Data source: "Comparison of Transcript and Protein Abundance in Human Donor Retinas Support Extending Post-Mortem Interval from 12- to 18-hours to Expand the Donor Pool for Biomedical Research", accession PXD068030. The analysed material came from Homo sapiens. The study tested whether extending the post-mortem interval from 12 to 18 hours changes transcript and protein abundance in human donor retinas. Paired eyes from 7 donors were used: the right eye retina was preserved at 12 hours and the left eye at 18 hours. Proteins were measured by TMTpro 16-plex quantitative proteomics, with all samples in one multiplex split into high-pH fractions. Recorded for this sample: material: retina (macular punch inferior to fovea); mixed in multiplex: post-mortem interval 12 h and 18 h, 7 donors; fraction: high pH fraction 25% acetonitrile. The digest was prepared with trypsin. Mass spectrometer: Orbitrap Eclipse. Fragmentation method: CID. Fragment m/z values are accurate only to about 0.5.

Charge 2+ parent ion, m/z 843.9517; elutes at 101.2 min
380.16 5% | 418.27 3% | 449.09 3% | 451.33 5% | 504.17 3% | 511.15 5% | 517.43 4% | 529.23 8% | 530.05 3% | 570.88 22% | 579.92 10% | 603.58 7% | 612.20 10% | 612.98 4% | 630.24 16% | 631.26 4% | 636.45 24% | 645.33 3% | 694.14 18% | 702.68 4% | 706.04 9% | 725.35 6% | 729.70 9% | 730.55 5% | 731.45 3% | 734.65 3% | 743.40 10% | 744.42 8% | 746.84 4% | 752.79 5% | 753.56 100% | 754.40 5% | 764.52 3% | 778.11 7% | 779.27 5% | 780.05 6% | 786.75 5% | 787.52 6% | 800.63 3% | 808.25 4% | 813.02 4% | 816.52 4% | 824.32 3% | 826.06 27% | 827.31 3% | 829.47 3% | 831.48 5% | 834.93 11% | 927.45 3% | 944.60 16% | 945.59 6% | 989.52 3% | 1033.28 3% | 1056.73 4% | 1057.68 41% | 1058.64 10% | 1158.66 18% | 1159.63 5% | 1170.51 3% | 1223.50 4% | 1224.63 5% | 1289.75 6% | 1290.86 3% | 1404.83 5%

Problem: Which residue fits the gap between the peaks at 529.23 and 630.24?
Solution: Subtraction gives 101.01, which matches the residue mass of threonine (T) (101.05).

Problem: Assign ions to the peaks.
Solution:
529.23  y4
630.24  y5
927.45  y8
1170.51  y10
418.27  b1
517.43  b2
831.48  b5
944.60  b6
1057.68  b7
1158.66  b8
1289.75  b9
1404.83  b10
380.16  y3-H2O
511.15  y4-H2O
612.20  y5-H2O
725.35  y6-H2O
743.40  b4-NH3 or y6
834.93  precursor-H2O^2+
530.05  y4 13C
631.26  y5 13C
945.59  b6 13C
1058.64  b7 13C
1159.63  b8 13C
1290.86  b9 13C

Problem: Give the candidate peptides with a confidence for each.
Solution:
* [TMTpro]-LVDQALLTMDTY 99%

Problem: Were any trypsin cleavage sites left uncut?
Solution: The peptide contains none.